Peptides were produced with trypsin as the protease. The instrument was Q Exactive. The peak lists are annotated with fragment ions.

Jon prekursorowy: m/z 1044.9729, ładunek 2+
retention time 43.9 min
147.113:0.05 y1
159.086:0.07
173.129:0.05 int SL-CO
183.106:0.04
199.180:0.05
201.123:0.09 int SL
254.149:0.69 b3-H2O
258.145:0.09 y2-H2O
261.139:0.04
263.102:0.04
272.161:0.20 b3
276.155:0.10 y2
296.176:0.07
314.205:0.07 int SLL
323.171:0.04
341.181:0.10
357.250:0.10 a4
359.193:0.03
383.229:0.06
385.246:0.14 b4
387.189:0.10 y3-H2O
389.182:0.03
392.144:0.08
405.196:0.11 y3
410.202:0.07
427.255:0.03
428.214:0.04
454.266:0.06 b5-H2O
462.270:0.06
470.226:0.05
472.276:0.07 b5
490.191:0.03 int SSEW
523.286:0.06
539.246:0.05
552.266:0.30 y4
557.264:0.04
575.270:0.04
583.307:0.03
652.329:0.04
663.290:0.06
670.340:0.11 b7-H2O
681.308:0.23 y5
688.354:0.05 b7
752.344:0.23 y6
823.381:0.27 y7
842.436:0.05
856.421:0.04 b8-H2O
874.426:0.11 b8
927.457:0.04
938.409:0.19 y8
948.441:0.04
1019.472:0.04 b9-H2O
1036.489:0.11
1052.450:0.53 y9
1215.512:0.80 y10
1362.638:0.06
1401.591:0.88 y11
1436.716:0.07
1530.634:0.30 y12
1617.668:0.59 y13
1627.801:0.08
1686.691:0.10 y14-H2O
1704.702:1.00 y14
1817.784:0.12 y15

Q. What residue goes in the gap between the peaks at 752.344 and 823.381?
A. Subtraction gives 71.037, which matches the residue mass of alanine (A) (71.037).

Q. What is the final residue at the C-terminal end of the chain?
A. Lysine, i.e. K.

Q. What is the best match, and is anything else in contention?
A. ASLLSSEWYNDAAEFEEK [0.99]

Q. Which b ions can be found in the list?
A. b3, b4, b5, b7 and b8.

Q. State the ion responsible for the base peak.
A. It is y14 at m/z 1704.702: the last 14 residues (SSEWYNDAAEFEEK), charge 1+.